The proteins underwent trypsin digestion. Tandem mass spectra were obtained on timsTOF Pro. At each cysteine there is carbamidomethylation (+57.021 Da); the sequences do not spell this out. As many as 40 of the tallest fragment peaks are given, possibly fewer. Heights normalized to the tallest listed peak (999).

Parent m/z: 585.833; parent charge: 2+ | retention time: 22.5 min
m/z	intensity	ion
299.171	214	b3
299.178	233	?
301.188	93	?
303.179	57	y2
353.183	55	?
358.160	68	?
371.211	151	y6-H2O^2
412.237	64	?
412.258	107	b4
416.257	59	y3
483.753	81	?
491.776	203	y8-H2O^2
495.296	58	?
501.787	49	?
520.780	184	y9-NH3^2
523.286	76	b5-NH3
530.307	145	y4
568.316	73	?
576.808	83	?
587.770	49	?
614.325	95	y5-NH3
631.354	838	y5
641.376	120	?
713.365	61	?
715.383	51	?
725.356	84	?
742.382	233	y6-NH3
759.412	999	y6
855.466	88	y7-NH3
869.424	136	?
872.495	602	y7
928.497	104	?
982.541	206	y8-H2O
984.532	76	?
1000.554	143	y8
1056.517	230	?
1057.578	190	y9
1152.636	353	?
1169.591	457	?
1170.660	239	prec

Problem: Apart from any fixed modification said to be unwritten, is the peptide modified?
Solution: No reportable modification.

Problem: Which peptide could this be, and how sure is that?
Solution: LGQLQTNLQR
Est. probability: 99%

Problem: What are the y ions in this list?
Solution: y2, y3, y4, y5, y6, y7, y8 and y9.

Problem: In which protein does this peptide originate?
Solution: Peptidoglycan-binding protein, hypothetical (BruAb1_0779, Q57DY7), residues 181 to 190.